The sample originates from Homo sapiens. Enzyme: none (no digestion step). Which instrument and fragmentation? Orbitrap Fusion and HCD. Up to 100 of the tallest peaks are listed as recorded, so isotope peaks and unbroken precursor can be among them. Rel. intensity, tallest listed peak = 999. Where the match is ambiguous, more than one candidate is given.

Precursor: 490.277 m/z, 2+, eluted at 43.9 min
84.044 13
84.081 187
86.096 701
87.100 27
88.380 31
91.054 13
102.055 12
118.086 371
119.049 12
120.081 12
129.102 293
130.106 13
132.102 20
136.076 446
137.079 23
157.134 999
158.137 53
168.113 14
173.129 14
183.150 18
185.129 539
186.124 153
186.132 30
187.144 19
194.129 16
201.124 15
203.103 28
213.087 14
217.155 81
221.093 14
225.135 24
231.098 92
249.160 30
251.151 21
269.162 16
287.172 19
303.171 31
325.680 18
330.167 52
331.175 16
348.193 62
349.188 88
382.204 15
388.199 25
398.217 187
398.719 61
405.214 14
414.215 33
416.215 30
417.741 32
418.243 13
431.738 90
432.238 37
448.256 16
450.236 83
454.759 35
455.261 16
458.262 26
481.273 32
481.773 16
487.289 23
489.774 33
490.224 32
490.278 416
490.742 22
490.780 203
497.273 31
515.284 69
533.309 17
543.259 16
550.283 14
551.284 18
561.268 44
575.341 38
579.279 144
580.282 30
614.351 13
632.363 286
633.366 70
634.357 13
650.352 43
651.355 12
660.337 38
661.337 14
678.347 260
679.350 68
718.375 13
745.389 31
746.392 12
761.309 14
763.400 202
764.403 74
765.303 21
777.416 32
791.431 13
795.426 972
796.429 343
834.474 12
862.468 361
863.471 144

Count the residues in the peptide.
Number of residues: 9.

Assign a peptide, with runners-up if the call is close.
ALYGKTEVV (99%)

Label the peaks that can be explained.
mz,ion
84.044,Imm-E-H2O
84.081,Imm-K-NH3
86.096,Imm-L/I
87.100,Imm-L/I isotope
102.055,Imm-E
118.086,y1
136.076,Imm-Y
137.079,Imm-Y isotope
157.134,a2
158.137,a2 isotope
185.129,b2
186.124,int GK
186.132,b2 isotope
203.103,int TE-CO
213.087,int TE-H2O
217.155,y2
221.093,int YG
231.098,int TE
269.162,int GKT-H2O
287.172,int GKT
330.167,int TEV
348.193,b3
349.188,int YGK
382.204,b7++
398.217,y7++
398.719,y7++ isotope
405.214,b4
416.215,int GKTE
431.738,b8++
432.238,b8++ isotope
450.236,int YGKT
454.759,y8++
455.261,y8++ isotope
458.262,int KTEV
481.273,prec-H2O++
481.773,prec-H2O++ isotope
490.278,prec++
490.780,prec++ isotope
533.309,b5
575.341,y5
614.351,y6-H2O
632.363,y6
633.366,y6 isotope
634.357,b6
745.389,b7-H2O
746.392,b7-H2O isotope
763.400,b7
764.403,b7 isotope
777.416,y7-H2O
795.426,y7
796.429,y7 isotope
834.474,a8
862.468,b8
863.471,b8 isotope

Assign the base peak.
m/z 157.134 is due to a2, that is, the first 2 residues (AL), charge 1+, minus CO.

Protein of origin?
Caskin-2 (CASKIN2, Q8WXE0), residues 229 to 237.